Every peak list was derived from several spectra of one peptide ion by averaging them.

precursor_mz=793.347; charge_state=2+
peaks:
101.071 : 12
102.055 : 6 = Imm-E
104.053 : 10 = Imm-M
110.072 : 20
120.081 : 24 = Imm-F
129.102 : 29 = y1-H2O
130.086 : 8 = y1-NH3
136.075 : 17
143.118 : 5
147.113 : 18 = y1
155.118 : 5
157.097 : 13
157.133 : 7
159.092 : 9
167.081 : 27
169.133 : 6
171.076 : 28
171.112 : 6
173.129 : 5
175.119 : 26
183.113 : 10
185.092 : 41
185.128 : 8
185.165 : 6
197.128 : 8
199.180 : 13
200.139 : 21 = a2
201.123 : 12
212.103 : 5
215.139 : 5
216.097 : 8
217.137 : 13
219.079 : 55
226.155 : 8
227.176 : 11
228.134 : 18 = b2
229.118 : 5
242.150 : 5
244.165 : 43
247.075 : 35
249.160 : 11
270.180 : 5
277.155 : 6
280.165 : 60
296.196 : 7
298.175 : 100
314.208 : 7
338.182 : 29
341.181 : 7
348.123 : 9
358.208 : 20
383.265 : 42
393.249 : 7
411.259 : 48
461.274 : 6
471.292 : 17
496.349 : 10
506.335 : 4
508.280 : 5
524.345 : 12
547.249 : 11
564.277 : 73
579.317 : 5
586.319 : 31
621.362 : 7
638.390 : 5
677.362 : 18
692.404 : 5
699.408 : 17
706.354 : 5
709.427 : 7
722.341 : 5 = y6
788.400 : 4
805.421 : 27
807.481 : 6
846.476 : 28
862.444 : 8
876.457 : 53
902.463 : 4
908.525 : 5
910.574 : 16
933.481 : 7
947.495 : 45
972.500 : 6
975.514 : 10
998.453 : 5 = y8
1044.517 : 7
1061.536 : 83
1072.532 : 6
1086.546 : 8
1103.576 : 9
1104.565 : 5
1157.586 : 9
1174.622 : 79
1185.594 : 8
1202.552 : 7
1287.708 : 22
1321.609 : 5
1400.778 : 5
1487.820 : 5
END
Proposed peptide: NLN[+0.9840]MNFELSDEMK - 40% or NLNMN[+0.9840]FELSDEMK - 35% or N[+0.9840]LNMNFELSDEMK - 15%
The peaks do not settle the modification site.
Protein match: Glutamate/aspartate import solute-binding protein (gltI, P37902)

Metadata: Biological source: Escherichia coli. The experiment used HCD for fragmentation.